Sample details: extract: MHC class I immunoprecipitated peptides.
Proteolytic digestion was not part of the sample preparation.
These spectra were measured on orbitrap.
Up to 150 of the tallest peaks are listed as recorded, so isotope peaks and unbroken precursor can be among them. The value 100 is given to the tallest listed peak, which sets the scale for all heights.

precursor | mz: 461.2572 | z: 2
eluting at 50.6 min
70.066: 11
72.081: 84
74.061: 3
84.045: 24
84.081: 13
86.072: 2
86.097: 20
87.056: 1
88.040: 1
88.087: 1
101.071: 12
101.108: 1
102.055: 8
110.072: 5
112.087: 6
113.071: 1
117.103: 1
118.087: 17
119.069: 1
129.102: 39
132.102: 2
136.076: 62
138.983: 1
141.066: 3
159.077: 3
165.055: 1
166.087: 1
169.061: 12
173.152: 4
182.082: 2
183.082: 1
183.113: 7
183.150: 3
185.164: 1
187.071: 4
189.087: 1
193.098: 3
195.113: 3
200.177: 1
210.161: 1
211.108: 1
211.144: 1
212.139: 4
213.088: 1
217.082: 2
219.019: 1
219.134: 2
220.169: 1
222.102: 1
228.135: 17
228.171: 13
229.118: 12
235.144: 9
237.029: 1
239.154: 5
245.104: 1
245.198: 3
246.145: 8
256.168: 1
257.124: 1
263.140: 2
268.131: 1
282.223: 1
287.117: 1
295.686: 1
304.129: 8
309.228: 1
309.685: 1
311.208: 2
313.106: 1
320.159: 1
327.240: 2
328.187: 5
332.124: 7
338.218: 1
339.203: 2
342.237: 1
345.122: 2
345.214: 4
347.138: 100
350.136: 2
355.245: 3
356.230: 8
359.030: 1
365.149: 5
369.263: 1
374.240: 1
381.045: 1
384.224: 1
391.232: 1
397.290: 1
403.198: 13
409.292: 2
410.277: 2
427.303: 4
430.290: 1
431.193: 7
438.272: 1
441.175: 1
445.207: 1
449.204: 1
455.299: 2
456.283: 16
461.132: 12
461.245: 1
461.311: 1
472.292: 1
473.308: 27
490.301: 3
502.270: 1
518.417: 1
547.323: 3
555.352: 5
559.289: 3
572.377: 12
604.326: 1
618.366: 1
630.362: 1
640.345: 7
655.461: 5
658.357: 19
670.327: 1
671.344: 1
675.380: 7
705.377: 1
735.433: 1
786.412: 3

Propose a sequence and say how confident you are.
1. EGYVKVQV (near certain, 99%)

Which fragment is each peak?
72.081,immonium V
84.045,immonium E-H2O
84.081,immonium K-NH3
101.071,immonium Q
101.108,immonium K
102.055,a1
118.087,y1
136.076,immonium Y
159.077,a2
169.061,b2-H2O
187.071,b2
200.177,internal VK-CO
228.135,y2-H2O
228.171,internal VK
229.118,y2-NH3
235.144,internal YV-CO
246.145,y2
263.140,internal YV
320.159,internal GYV
327.240,internal VKV
328.187,y3-NH3
332.124,b3-H2O
345.214,y3
350.136,b3
356.230,internal KVQ
391.232,internal YVK
431.193,b4-H2O
449.204,b4
455.299,y4-H2O
456.283,y4-NH3
473.308,y4
490.301,internal YVKV
555.352,y5-NH3
559.289,b5-H2O
572.377,y5
658.357,b6-H2O
786.412,b7-H2O

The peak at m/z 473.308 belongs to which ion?
Peak m/z 473.308 -> y4: the last 4 residues (KVQV), charge 1+.

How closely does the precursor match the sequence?
m/z (calc) = 461.2556; error = +3.4 ppm.